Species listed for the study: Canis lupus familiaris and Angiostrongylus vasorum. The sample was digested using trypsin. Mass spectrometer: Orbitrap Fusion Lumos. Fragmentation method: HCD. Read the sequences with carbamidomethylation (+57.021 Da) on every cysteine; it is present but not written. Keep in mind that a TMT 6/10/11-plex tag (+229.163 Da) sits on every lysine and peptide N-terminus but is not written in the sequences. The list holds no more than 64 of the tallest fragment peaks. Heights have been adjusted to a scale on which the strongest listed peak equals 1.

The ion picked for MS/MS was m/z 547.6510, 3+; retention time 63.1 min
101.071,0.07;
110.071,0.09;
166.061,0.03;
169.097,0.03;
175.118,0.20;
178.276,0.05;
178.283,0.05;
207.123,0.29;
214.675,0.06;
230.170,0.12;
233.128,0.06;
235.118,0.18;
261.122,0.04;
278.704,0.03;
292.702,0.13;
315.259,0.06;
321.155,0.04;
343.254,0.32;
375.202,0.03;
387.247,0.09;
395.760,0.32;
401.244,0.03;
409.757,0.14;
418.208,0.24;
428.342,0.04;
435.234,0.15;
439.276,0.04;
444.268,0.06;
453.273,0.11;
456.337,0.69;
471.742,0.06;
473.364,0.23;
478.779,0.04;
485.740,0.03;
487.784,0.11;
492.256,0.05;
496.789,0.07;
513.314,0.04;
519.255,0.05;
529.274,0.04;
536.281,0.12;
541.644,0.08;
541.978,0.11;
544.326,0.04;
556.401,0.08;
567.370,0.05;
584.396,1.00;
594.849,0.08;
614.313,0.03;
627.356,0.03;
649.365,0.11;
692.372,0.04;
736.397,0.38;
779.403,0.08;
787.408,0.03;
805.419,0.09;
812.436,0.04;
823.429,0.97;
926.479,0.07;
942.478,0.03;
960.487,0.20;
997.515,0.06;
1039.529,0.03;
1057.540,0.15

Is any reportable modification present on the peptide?
Nope.

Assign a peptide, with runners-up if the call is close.
LIQPHSSITPYR
Match confidence: 99%

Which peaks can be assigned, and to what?
175.118 is y1 +R | 435.234 is y3 +PY | 536.281 is y4 +T | 649.365 is y5 +I | 736.397 is y6 +S | 823.429 is y7 +S | 960.487 is y8 +H | 1057.540 is y9 +P | 529.274 is y9++ | 343.254 is b1 +L | 456.337 is b2 +I | 584.396 is b3 +Q | 409.757 is b5++ +PH | 453.273 is b6++ +S | 496.789 is b7++ +S | 321.155 is y2-NH3 | 418.208 is y3-NH3 | 519.255 is y4-NH3 | 805.419 is y7-H2O | 942.478 is y8-H2O | 471.742 is y8-H2O++ | 1039.529 is y9-H2O | 567.370 is b3-NH3 | 401.244 is b5-NH3++ | 444.268 is b6-H2O++ | 487.784 is b7-H2O++ | 544.326 is b8-H2O++ | 594.849 is b9-H2O++ | 315.259 is a1 | 428.342 is a2 | 556.401 is a3 | 541.644 is p-H2O+++ | 207.123 is int(PH-CO) | 233.128 is int(PY-CO) | 235.118 is int(PH) | 261.122 is int(PY) | 101.071 is imm. Q | 110.071 is imm. H | 230.170 is tag ion | 541.978 is p-H2O+++ isotope